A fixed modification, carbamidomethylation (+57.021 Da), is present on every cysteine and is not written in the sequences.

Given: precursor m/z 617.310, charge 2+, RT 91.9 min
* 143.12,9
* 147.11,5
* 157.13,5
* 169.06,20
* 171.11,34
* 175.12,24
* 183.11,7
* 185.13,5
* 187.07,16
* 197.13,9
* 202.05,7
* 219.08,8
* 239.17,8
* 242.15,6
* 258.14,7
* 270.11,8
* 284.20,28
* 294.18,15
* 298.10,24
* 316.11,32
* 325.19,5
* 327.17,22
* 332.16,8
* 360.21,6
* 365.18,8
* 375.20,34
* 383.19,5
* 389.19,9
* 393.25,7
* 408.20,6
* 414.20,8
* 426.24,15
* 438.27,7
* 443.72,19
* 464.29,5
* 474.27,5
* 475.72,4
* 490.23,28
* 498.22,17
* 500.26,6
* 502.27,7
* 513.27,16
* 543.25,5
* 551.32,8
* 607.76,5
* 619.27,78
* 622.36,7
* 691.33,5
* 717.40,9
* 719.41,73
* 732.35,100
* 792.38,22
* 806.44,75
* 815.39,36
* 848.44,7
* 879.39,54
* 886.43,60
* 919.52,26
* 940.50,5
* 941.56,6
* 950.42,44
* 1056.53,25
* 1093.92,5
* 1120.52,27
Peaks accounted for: y1 +R (175.12) | y3 +AE (375.20) | y4 +D (490.23) | y5 +E (619.27) | y6 +I (732.35) | y7 +M(ox) (879.39) | y8 +A (950.42) | y8(2+) (475.72) | y10 +GL (1120.52) | b2 +IG (171.11) | b3 +L (284.20) | b5 +AM(ox) (502.27) | y7-64 (815.39) | y8-64 (886.43) | y8-64(2+) (443.72) | y10-64 (1056.53) | b5-64 (438.27) | a2 (143.12) | a5 (474.27) | internal GLA (242.15) | internal EDA-18 (298.10) | internal EDA (316.11) | internal LAM(ox) (332.16) | internal GLAM(ox) (389.19)
Likeliest peptide: IGLAM(ox)IEDAER
How sure: firm, 99%
Alternatives: -
Modified residues: oxidation on M5
Calculated monoisotopic mass: 1232.6071 Da
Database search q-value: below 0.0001
Neutral mass: 1232.605 Da
Stretches of unproven order: A9-E10

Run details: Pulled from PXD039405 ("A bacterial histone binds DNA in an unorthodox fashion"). For digestion, trypsin was used. Fragmentation was carried out by HCD.